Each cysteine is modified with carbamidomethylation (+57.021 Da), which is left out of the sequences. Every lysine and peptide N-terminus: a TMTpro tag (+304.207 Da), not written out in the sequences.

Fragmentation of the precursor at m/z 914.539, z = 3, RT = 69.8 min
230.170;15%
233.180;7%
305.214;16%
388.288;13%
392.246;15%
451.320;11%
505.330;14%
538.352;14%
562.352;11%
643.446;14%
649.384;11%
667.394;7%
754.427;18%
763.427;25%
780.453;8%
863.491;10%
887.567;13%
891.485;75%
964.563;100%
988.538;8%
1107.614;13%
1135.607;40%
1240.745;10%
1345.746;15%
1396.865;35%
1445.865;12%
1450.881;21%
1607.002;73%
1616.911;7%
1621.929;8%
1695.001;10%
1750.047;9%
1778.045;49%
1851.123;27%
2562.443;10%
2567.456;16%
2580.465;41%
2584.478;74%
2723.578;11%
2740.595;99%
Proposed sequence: SIGSNQPFPIKPLSESK (99%)
Modifications: only the fixed ones
Chemical formula: C106[13C]21H208N24[15N]6O35
Calculated monoisotopic mass: 2740.5945 Da
Explained intensity: 63%
Bond coverage: 14 of 16
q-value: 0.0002
Measured neutral mass: 2740.595 Da
Ions assigned:
- 305.214: whole tag
- 392.246: b1
- 451.320: y1
- 505.330: b2
- 538.352: y2
- 562.352: b3
- 643.446: internal PIK
- 649.384: b4
- 667.394: y3
- 754.427: y4
- 763.427: b5
- 863.491: a6
- 887.567: internal PFPIK
- 891.485: b6
- 964.563: y6
- 988.538: b7
- 1107.614: a8
- 1135.607: b8
- 1345.746: b10
- 1396.865: y7
- 1607.002: y9
- 1750.047: a11
- 1778.045: b11
- 1851.123: y11

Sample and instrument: Source species: Rattus norvegicus. Digestion was done with trypsin. Instrument of acquisition: Q Exactive HF.